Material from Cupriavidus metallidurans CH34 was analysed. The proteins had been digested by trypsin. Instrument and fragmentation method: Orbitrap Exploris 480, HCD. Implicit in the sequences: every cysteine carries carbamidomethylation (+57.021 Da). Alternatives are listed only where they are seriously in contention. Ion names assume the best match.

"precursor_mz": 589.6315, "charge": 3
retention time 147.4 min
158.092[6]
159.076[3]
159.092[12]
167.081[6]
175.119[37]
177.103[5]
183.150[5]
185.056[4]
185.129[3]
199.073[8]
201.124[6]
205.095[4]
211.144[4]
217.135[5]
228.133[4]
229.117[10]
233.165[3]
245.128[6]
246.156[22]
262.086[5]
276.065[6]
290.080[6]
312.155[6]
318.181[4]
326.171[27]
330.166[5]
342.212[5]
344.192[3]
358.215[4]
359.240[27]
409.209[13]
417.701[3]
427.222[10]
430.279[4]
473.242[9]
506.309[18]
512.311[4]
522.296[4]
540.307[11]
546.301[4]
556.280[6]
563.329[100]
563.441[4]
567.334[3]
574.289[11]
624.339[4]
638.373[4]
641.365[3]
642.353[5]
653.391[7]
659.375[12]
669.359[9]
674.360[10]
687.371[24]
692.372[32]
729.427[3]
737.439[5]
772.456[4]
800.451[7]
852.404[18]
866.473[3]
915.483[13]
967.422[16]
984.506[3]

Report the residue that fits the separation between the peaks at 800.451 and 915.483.
It works out to 115.032, which fits aspartate (D) (residue mass 115.027).

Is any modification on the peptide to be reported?
None to report.

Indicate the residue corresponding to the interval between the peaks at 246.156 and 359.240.
Gap of 113.084 observed, consistent with residue mass 113.084 for leucine or isoleucine (L/I).

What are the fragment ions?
[(175.119, "y1"), (246.156, "y2"), (359.240, "y3"), (506.309, "y4"), (563.329, "y5"), (692.372, "y6"), (852.404, "y7"), (967.422, "y8"), (245.128, "b2"), (358.215, "b3"), (473.242, "b4"), (574.289, "b5"), (687.371, "b6"), (800.451, "b7"), (915.483, "b8"), (158.092, "y1-NH3"), (342.212, "y3-NH3"), (546.301, "y5-NH3"), (674.360, "y6-H2O"), (417.701, "y7-H2O²⁺"), (556.280, "b5-H2O"), (669.359, "b6-H2O"), (217.135, "a2"), (659.375, "a6"), (772.456, "a7"), (177.103, "GF-CO internal"), (183.150, "PL-CO internal"), (185.129, "LA internal"), (201.124, "LD-CO internal"), (205.095, "GF internal"), (211.144, "PL internal"), (229.117, "LD internal"), (262.086, "CE-CO internal"), (276.065, "DC internal"), (290.080, "CE internal"), (312.155, "LDT-H2O internal"), (318.181, "GFL internal"), (326.171, "PLD internal"), (330.166, "LDT internal"), (540.307, "PLDTL internal"), (653.391, "PLDTLL internal")]

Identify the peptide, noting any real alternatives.
  FPLDTLLDCEGFLAR, 99%

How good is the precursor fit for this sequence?
The error is +1.0 ppm, given a calculated m/z of 589.6309.